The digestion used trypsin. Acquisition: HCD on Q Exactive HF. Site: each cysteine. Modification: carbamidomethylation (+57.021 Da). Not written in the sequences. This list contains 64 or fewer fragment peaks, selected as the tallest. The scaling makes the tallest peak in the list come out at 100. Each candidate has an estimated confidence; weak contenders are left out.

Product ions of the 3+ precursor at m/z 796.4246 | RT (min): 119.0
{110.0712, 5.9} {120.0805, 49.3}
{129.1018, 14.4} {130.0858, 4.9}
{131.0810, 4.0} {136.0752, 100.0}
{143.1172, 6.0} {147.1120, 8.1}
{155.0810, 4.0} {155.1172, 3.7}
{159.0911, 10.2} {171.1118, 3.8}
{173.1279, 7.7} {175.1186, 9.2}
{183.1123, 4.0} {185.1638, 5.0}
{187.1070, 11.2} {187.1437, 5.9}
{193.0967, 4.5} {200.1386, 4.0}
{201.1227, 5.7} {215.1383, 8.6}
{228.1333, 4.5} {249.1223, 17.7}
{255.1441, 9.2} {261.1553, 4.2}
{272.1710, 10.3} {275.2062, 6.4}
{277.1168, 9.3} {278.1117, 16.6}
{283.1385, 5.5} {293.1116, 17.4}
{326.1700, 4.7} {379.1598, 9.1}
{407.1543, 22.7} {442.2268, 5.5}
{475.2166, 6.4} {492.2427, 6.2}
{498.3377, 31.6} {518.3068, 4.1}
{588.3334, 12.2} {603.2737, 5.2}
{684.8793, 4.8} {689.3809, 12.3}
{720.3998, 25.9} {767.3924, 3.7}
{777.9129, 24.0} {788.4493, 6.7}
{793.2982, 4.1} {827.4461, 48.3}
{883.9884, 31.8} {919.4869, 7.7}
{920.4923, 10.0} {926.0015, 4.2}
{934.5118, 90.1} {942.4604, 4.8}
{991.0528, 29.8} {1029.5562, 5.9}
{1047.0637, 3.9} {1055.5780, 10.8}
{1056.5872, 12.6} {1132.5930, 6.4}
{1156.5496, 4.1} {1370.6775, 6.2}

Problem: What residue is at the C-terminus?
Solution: R (arginine).

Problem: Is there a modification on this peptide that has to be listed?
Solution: No reportable modification.

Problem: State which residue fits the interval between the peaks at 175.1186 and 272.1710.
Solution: Taking the difference yields 97.0524, in agreement with proline (P), residue mass 97.0528.

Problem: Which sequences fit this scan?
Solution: {"GGYEITIVDASNGREVIDIIPR": 0.99}

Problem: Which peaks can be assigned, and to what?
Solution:
| m/z | ion |
|---|---|
| 136.08 | imm(Y) |
| 175.12 | y1 |
| 187.14 | internal IT-28 |
| 215.14 | internal IT |
| 255.14 | y2-17 |
| 272.17 | y2 |
| 278.11 | b3 |
| 293.11 | internal YE |
| 379.16 | a4 |
| 407.15 | b4 |
| 498.34 | y4 |
| 603.27 | b6-18 |
| 684.88 | y12(2+) |
| 720.40 | y13(2+) |
| 777.91 | y14(2+) |
| 827.45 | y15(2+) |
| 883.99 | y16(2+) |
| 926.00 | y17-17(2+) |
| 934.51 | y17(2+) |
| 991.05 | y18(2+) |
| 1047.06 | y19-17(2+) |
| 1055.58 | y19(2+) |